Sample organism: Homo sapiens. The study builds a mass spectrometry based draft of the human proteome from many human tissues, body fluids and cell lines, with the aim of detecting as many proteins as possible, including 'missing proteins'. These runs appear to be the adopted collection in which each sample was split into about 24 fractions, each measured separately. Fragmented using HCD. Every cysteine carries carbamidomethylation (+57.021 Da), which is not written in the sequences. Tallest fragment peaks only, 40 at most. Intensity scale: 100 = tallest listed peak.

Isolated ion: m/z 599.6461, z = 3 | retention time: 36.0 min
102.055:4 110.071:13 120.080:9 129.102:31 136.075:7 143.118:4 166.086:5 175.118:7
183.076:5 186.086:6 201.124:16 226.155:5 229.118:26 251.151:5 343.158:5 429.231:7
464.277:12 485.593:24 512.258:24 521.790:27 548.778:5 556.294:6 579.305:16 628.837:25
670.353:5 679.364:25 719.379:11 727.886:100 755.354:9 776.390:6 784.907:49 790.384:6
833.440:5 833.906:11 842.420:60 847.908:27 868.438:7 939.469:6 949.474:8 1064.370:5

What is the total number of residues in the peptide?
17 residues.

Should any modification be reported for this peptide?
No modifications to list.

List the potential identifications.
IDNPTVDDRGVGQAAIR
Probability: 0.99
Not ruled out: -

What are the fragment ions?
175.118 → y1+
464.277 → y9++
521.790 → y10++
579.305 → y11++
628.837 → y12++
679.364 → y13++
727.886 → y14++
485.593 → y14+++
784.907 → y15++
842.420 → y16++
229.118 → b2+
343.158 → b3+
755.354 → b7+
670.353 → y13-H2O++
719.379 → y14-NH3++
776.390 → y15-NH3++
833.906 → y16-NH3++
201.124 → a2+
186.086 → int. GQ